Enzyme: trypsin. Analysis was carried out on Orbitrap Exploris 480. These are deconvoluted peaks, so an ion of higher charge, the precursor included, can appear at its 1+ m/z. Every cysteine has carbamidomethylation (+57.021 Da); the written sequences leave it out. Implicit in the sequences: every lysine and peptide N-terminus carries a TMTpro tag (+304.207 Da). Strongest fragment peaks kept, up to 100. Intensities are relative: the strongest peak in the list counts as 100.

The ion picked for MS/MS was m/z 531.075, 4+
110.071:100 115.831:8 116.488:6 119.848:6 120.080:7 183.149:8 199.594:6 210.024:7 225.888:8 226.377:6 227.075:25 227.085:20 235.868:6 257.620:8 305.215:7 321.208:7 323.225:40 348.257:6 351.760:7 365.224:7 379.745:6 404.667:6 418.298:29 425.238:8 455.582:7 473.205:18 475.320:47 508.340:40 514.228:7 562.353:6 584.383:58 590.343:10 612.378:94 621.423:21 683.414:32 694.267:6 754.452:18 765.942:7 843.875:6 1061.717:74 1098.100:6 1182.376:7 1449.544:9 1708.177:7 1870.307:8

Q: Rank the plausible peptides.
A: IGHAAPLTGGIAHLGK (prob. 0.99)

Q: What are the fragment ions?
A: Imm-H (110.071), cleaved tag (305.215), y4++ (379.745), b1+ (418.298), b2+ (475.320), y2+ (508.340), a3+ (584.383), b10++ (590.343), b3+ (612.378), y3+ (621.423), b4+ (683.414), b5+ (754.452)